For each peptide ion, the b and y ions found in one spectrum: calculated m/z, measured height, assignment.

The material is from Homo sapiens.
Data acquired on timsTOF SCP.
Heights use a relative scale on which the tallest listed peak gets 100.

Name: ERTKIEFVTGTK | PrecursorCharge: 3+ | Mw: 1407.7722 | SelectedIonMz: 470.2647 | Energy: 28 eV
- [258.150, 3.9%] = b4^2+
- [286.151, 38.0%] = b2
- [305.182, 40.6%] = y3
- [379.214, 42.8%] = b6^2+
- [387.199, 26.2%] = b3
- [406.230, 100.0%] = y4
- [452.748, 70.3%] = b7^2+
- [505.298, 76.4%] = y5
- [515.294, 31.4%] = b4
- [552.806, 62.0%] = b9^2+
- [628.378, 34.1%] = b5
- [631.841, 69.4%] = b11^2+
- [652.366, 24.9%] = y6
- [757.420, 22.3%] = b6
- [781.409, 42.8%] = y7
- [904.489, 21.4%] = b7
- [1161.626, 45.0%] = b10

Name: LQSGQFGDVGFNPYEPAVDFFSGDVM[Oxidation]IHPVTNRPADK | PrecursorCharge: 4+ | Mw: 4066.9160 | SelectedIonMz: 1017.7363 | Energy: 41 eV
- [514.262, 47.8%] = b5
- [718.352, 100.0%] = b7
- [876.939, 56.5%] = y16^2+
- [932.447, 52.2%] = b9
- [989.469, 49.7%] = b10
- [997.543, 60.9%] = y9
- [1136.537, 27.3%] = b11

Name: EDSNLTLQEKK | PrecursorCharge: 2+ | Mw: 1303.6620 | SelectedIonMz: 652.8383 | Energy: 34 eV
- [275.208, 32.6%] = y2
- [332.109, 42.5%] = b3
- [404.250, 29.5%] = y3
- [446.152, 100.0%] = b4
- [532.309, 57.0%] = y4
- [559.236, 58.0%] = b5
- [645.393, 50.8%] = y5
- [660.284, 40.9%] = b6
- [746.441, 53.4%] = y6
- [773.368, 38.9%] = b7
- [859.525, 35.2%] = y7
- [973.568, 43.5%] = y8
- [1030.469, 40.4%] = b9
- [1060.600, 34.7%] = y9
- [1175.627, 38.3%] = y10

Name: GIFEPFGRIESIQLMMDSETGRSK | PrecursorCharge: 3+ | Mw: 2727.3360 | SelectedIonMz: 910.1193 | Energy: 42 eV
- [318.181, 51.0%] = b3
- [382.698, 100.0%] = y7^2+
- [544.277, 49.7%] = b5
- [737.888, 59.4%] = b13^2+
- [764.390, 18.2%] = y7
- [879.417, 51.8%] = y8
- [904.468, 83.9%] = b8
- [1141.498, 46.1%] = y10
- [1141.545, 87.4%] = b20^2+
- [1141.567, 14.7%] = y20^2+

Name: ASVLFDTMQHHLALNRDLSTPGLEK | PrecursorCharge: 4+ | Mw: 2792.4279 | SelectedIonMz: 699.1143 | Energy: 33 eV
- [258.145, 84.2%] = b3
- [371.229, 97.0%] = b4
- [543.314, 79.2%] = y5
- [671.870, 83.2%] = y12^2+
- [707.388, 100.0%] = y13^2+
- [731.393, 24.8%] = y7
- [763.930, 42.6%] = y14^2+
- [959.504, 72.3%] = y9

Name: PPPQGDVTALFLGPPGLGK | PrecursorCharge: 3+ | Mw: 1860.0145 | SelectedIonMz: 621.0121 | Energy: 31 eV
- [420.224, 70.9%] = b4
- [471.293, 69.1%] = y5
- [477.246, 69.1%] = b5
- [568.345, 67.3%] = y6
- [625.367, 81.8%] = y7
- [738.451, 69.1%] = y8
- [863.426, 23.6%] = b9
- [976.510, 43.7%] = b10
- [998.603, 100.0%] = y10

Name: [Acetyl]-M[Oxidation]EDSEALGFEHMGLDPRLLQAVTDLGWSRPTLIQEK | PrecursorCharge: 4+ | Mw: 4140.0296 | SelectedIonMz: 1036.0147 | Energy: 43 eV
- [276.155, 63.8%] = y2
- [404.214, 48.0%] = y3
- [517.298, 50.6%] = y4
- [521.155, 59.2%] = b4
- [536.311, 56.6%] = y9^2+
- [650.197, 55.3%] = b5
- [714.404, 100.0%] = y12^2+
- [721.234, 42.8%] = b6
- [834.319, 59.9%] = b7
- [891.340, 54.0%] = b8
- [1654.366, 5.9%] = y29^2+

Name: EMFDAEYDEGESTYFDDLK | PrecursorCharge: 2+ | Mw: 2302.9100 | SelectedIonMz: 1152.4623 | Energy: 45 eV
- [490.251, 100.0%] = y4
- [637.319, 65.2%] = y5
- [723.265, 68.7%] = b6
- [800.383, 33.1%] = y6
- [886.329, 22.0%] = b7
- [901.430, 25.4%] = y7
- [1174.526, 85.6%] = y10

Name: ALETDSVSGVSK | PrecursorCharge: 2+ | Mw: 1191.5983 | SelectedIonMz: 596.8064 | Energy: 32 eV
- [185.128, 36.9%] = b2
- [234.145, 41.0%] = y2
- [314.171, 39.5%] = b3
- [333.213, 33.2%] = y3
- [390.235, 37.3%] = y4
- [415.219, 40.2%] = b4
- [477.267, 100.0%] = y5
- [530.246, 36.5%] = b5
- [576.335, 26.9%] = y6
- [617.278, 26.2%] = b6
- [663.367, 56.1%] = y7
- [778.394, 49.8%] = y8
- [803.378, 30.6%] = b8
- [879.442, 42.8%] = y9
- [1008.484, 35.1%] = y10